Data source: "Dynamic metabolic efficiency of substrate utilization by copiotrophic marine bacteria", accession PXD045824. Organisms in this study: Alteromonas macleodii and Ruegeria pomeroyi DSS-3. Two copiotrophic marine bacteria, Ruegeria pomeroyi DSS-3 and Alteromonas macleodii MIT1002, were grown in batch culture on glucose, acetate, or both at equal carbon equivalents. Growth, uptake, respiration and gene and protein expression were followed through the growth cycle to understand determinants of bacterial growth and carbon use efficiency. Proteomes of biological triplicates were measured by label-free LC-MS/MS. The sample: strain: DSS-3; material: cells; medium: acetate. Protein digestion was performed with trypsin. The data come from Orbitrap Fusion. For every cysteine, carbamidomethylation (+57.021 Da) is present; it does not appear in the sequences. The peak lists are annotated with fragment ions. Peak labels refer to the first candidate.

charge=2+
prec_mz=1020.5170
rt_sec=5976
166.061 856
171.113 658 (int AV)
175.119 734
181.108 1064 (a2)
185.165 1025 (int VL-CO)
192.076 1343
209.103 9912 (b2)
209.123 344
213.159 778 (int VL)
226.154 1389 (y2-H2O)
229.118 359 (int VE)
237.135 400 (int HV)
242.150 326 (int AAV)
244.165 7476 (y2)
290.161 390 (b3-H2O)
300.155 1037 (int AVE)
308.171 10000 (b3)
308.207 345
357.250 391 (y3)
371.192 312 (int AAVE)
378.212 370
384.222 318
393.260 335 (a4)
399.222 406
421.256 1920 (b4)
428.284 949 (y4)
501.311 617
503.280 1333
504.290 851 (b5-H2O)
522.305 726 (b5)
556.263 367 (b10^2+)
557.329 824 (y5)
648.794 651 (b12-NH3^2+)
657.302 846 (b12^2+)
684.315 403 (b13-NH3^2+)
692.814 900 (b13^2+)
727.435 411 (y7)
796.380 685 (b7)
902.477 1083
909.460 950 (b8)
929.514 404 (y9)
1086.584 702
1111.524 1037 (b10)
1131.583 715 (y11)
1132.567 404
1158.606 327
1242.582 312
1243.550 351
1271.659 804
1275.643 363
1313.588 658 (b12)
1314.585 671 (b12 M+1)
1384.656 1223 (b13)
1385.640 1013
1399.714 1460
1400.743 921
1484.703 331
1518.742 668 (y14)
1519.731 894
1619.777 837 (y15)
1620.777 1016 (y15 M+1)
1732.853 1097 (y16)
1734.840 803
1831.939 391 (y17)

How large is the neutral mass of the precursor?
Using (m/z − 1.00728) × 2, the mass is 2039.019 Da.

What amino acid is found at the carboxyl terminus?
Lysine (K)

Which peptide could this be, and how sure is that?
AHVLTCNLSDMAAVEALPK
How sure: high, 99%

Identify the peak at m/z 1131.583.
At m/z 1131.583: y11, corresponding to the last 11 residues (SDMAAVEALPK), charge 1+.

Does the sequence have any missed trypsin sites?
No site was missed.